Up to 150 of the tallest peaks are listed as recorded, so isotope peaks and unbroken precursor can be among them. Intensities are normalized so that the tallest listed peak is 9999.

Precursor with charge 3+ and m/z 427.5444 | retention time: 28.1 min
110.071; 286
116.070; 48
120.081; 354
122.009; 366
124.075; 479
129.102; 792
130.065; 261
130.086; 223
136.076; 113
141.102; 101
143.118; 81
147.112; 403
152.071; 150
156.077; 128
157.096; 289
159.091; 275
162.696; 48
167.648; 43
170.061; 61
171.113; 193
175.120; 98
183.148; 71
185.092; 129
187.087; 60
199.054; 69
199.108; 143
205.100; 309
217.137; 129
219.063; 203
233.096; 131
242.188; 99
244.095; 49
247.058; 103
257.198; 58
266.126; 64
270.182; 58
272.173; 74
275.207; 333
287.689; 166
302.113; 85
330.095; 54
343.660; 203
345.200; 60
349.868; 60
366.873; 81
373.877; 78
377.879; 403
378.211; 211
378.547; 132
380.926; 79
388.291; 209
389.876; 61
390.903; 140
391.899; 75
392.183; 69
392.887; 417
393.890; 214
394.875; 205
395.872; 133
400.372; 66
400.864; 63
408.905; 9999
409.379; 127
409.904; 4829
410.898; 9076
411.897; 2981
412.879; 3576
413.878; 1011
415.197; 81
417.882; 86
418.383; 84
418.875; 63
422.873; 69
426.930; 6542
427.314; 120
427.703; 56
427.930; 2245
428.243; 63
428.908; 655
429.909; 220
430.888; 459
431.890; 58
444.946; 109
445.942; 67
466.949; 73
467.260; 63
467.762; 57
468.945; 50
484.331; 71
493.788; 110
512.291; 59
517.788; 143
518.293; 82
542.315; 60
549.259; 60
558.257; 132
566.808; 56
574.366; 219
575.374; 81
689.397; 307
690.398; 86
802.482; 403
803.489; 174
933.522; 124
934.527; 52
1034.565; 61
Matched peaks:
a1	122.009
y1-H2O	129.102
y1-NH3	130.086
y1	147.112
imm. W	159.091
a2	219.063
b2	247.058
y2-H2O	257.198
y2	275.207
y4 2+	287.689
b3-H2O	330.095
y5 2+	345.200
y9 3+	377.879
y9 3+ M+1	378.211
y9 3+ M+2	378.547
y3	388.291
y7 2+	467.260
y7 2+ M+1	467.762
y8 2+	517.788
y8 2+ M+1	518.293
y4	574.366
y4 M+1	575.374
y5	689.397
y5 M+1	690.398
y6	802.482
y6 M+1	803.489
y7	933.522
y7 M+1	934.527
y8	1034.565
Ranked matches:
1. C[Methylthio]PTMIDWIKK - 0.90
Modifications: methylthio (MMTS) blocking on C1; Error: -1.0 ppm; Intensity explained: 11%; Bonds covered: 9 of 9; Protein: LINE-1 retrotransposable element ORF2 protein (O00370); Location: 1213-1222; Precursor neutral mass: 1279.611 Da; Peptide ends: one end was not made by the enzyme; Residues the ladder does not order: none

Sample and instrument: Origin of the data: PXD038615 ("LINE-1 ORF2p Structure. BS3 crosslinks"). The specimen is from Homo sapiens. Experimental condition: material: purified full-length ORF2p protein; treatment: BS3 cross-linker. Digestion protease: trypsin. The spectra come from Orbitrap Exploris 480, and fragmentation was by HCD.